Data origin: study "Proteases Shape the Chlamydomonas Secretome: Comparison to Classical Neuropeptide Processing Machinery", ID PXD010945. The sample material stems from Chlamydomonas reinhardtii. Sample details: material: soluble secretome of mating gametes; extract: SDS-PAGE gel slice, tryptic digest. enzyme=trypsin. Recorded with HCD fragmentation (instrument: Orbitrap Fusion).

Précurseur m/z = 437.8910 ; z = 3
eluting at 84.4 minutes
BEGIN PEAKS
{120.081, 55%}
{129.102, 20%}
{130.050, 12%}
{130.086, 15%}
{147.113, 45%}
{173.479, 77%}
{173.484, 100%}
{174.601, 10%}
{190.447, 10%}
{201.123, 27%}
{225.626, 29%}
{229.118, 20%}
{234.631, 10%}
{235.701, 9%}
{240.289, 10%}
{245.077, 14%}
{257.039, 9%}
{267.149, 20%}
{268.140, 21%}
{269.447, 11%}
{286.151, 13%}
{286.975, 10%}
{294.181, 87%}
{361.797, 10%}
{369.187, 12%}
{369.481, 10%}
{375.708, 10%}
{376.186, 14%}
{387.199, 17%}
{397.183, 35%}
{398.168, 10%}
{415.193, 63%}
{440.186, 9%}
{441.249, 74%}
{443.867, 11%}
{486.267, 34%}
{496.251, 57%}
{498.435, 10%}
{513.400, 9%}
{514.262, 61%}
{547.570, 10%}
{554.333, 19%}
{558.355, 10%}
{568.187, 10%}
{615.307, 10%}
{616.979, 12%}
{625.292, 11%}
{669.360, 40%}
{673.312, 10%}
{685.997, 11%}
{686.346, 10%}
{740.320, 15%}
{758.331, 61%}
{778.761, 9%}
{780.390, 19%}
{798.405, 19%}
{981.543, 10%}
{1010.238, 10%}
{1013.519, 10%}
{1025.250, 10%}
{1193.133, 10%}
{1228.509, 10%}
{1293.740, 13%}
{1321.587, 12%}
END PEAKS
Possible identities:
  EREVEDLFFK (99%)
Elemental formula: C60H90N14O19; Calculated mass: 1310.6507 Da; Share of listed intensity explained: 60%; Bond coverage: 8 of 9; Precursor neutral mass: 1310.651 Da
Annotation:
m/z 120.081: F immonium
m/z 129.102: y1-H2O
m/z 130.086: y1-NH3
m/z 147.113: y1
m/z 201.123: int EV-CO
m/z 229.118: int EV
m/z 245.077: int ED
m/z 268.140: b2-H2O
m/z 286.151: b2
m/z 294.181: y2
m/z 376.186: int DLF
m/z 387.199: a3
m/z 397.183: b3-H2O
m/z 398.168: b3-NH3
m/z 415.193: b3
m/z 441.249: y3
m/z 486.267: a4
m/z 496.251: b4-H2O
m/z 514.262: b4
m/z 554.333: y4
m/z 625.292: b5-H2O
m/z 669.360: y5
m/z 740.320: b6-H2O
m/z 758.331: b6
m/z 780.390: y6-H2O
m/z 798.405: y6